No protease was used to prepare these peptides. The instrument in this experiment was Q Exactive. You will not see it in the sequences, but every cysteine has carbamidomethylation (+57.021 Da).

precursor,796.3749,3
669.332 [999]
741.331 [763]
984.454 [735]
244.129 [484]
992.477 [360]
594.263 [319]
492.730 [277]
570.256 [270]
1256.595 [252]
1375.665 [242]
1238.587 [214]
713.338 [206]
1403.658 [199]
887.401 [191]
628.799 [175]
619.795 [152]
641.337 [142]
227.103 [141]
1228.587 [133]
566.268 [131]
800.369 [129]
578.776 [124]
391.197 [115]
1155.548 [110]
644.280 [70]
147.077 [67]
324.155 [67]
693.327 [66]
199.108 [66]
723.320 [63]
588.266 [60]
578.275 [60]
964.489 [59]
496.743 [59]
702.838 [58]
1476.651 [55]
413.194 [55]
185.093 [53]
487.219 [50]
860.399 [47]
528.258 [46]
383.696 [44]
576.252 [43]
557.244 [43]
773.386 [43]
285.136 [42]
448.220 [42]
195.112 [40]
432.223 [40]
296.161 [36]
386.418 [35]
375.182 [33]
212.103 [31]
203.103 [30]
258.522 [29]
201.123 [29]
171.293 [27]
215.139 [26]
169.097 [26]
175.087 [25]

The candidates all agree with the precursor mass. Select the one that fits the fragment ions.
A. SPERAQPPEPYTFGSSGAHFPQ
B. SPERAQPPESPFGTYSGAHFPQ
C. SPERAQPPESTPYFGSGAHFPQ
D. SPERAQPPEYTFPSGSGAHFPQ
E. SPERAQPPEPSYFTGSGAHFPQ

The answer is D, SPERAQPPEYTFPSGSGAHFPQ.

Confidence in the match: 98%
Marked peaks: b6 = 669.33 | y10 = 984.45 | y2 = 244.13 | b9 = 992.48 | y10^2 = 492.73 | b11 = 1256.60 | a12 = 1375.67 | b11-H2O = 1238.59 | b12 = 1403.66 | y9 = 887.40 | b11^2 = 628.80 | b11-H2O^2 = 619.80 | a6 = 641.34 | y2-NH3 = 227.10 | y11^2 = 566.27 | y8 = 800.37 | y3 = 391.20 | b10 = 1155.55 | y1 = 147.08 | internal-PPE = 324.16 | b12-H2O^2 = 693.33 | internal-PPEYT = 588.27 | b10^2 = 578.28 | a9 = 964.49 | b9^2 = 496.74 | internal-GAHF = 413.19 | b2 = 185.09 | internal-PPEY = 487.22 | y4 = 528.26 | b7^2 = 383.70 | internal-HF = 285.14 | internal-PP = 195.11 | b8^2 = 432.22 | b7-NH3^2 = 375.18